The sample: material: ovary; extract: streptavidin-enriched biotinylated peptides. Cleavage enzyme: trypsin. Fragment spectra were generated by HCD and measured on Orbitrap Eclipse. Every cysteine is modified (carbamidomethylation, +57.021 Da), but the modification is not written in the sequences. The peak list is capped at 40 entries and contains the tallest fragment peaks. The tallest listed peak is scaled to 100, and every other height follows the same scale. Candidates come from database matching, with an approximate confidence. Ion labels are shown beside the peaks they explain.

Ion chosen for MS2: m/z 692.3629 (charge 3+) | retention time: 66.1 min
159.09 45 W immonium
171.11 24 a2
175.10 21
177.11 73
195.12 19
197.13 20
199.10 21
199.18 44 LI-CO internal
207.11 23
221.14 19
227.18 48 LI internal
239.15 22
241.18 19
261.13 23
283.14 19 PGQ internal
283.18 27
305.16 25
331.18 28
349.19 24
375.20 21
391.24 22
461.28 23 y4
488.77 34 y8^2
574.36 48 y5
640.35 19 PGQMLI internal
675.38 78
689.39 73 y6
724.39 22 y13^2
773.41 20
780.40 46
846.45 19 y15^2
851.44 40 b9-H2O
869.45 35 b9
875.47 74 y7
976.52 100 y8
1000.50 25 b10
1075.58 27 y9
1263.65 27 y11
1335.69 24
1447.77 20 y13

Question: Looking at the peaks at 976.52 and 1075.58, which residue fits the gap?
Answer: The separation is 99.06, consistent with valine (V) at residue mass 99.07.

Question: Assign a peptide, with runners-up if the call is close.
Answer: TPGQMLIAGMVTWDLTGKR
Certainty: near certain, 99%
Alternative assignments: none close

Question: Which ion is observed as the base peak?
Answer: m/z 976.52 is assigned as y8, that is, the last 8 residues (TWDLTGKR), charge 1+.

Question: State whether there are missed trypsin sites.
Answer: 1 altogether: after K18.

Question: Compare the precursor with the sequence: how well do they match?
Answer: The calculated m/z equals 692.3641; accordingly, the error equals -1.7 ppm.